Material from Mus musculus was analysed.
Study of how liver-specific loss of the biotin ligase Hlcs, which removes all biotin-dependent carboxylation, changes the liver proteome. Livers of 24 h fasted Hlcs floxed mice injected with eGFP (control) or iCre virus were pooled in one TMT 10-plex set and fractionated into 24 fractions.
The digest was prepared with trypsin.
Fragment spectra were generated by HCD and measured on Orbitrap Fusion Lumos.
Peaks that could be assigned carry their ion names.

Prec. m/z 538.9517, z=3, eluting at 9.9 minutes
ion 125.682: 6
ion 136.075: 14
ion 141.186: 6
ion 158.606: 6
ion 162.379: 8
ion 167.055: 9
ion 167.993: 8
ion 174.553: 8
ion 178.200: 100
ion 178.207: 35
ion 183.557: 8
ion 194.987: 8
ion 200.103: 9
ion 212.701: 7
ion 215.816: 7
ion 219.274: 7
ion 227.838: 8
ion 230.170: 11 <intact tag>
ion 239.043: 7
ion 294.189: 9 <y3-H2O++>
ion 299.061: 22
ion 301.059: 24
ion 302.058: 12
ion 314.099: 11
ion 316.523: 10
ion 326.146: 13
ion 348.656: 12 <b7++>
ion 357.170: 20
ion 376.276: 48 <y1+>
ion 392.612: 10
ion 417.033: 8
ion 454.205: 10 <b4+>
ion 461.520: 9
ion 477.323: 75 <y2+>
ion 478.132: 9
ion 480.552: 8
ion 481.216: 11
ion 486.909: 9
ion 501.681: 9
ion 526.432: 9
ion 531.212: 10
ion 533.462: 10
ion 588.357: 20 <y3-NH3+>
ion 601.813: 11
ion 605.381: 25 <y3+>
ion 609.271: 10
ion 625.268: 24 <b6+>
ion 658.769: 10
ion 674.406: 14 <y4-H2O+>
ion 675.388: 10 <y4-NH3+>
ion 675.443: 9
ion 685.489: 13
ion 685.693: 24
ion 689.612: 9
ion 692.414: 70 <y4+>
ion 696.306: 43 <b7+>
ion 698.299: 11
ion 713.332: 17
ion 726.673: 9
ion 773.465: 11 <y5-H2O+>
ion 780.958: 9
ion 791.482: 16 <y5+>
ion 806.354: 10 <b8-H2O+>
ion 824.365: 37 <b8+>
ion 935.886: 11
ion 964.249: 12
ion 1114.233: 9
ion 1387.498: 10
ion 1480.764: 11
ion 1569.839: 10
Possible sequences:
* SQHTGNAQVSQTK[TMT6plex] | near certain, 99%
Elemental formula: C63[13C]4H112N21[15N]O24
Theoretical neutral mass: 1613.8324 Da
Precursor mass error: +0.5 ppm
Intensity explained: 40%
Bonds covered: 8 of 12
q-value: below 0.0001
From protein: ATP-dependent RNA helicase DDX1 (Ddx1, Q91VR5)
Position in protein: 269-281
Observed mass: 1613.833 Da